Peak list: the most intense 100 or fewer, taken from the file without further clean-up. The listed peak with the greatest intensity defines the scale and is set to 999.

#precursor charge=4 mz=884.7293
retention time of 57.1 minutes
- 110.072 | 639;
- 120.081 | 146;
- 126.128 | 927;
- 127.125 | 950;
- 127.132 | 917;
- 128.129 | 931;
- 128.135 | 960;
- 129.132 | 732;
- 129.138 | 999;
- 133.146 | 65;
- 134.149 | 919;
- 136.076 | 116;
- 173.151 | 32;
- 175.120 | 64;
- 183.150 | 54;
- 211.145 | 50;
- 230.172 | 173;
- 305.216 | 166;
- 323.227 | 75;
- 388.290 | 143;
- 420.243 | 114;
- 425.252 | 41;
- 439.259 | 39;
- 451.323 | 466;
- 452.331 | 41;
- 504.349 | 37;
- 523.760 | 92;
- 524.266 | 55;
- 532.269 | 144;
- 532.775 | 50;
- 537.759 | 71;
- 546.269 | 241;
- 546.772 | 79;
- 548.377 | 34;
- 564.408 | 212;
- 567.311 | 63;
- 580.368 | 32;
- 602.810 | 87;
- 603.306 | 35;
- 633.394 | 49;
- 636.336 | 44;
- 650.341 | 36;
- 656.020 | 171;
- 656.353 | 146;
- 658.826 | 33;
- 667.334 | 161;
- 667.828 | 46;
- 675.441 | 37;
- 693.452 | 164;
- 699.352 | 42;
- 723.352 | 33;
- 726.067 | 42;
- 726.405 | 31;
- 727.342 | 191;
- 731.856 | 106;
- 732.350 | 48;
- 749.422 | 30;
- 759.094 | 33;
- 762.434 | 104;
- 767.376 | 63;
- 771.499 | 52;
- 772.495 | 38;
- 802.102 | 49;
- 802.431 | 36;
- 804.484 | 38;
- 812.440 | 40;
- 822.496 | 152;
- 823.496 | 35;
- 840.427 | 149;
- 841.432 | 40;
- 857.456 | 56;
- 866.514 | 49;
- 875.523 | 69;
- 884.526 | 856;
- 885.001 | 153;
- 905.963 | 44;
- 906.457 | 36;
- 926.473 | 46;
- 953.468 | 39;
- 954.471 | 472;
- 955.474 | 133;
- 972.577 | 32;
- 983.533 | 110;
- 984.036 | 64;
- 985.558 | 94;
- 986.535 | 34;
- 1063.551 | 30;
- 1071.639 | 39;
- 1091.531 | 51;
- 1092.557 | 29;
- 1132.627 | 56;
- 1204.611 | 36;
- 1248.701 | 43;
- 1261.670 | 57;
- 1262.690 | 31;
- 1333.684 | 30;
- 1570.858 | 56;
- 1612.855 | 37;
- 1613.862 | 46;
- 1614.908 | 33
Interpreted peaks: 451.323 is y(1) +K(+304.21), 564.408 is y(2) +I, 693.452 is y(3) +E, 822.496 is y(4) +E, 985.558 is y(5) +Y, 1132.627 is y(6) +F, 1261.670 is y(7) +E, 420.243 is b(1) +(+304.21)-D, 567.311 is b(2) +F, 727.342 is b(3) +C(+57.02), 840.427 is b(4) +L, 954.471 is b(5) +N, 1091.531 is b(6) +H, 546.269 is b(6)++, 1204.611 is b(7) +L, 602.810 is b(7)++, 667.334 is b(8)++ +E, 731.856 is b(9)++ +E, 767.376 is b(10)++ +A, 983.533 is b(11)++ +K(+304.21), 656.020 is b(11)+++, 726.067 is b(13)+++ +PL, 759.094 is b(14)+++ +V, 802.102 is b(15)+++ +E, 675.441 is y(3)-H2O, 804.484 is y(4)-H2O, 537.759 is b(6)-NH3++, 658.826 is b(8)-NH3++, 699.352 is a(3), 926.473 is a(5), 183.150 is int(PL-CO), 211.145 is int(PL), 439.259 is int(PLVE), 504.349 is int(AK(+304.21)), 633.394 is int(EAK(+304.21)), 762.434 is int(EEAK(+304.21)), 110.072 is Imm-H, 120.081 is Imm-F, 136.076 is Imm-Y, 305.216 is tag ion, 126.128 is tag reporter, 127.125 is tag reporter, 127.132 is tag reporter, 128.129 is tag reporter, 128.135 is tag reporter, 129.132 is tag reporter, 129.138 is tag reporter, 133.146 is tag reporter, 134.149 is tag reporter, 546.772 is b(6)++ iso1, 603.306 is b(7)++ iso1, 656.353 is b(11)+++ iso1, 726.405 is b(13)+++ iso1, 802.431 is b(15)+++ iso1, 823.496 is y(4) iso1, 841.432 is b(4) iso1, 955.474 is b(5) iso1, 984.036 is b(11)++ iso1
Match: (+304.21)-DFC(+57.02)LNHLEEAK(+304.21)PLVEFYEEIK(+304.21) - 99%
Modifications: a TMTpro tag on the N-terminus, carbamidomethylation on C3, a TMTpro tag on K11 and a TMTpro tag on K21
Molecular formula: C144[13C]21H254N30[15N]6O46S
Monoisotopic mass: 3534.8890 Da
Precursor mass error: -0.3 ppm
Intensity explained: 81%
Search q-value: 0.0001
Species: Mus musculus
Observed mass: 3534.888 Da

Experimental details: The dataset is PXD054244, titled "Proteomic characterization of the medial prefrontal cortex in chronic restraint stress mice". This one is from Mus musculus. Peptides were generated by digestion with trypsin. Mass spectrometer used: Orbitrap Fusion Lumos.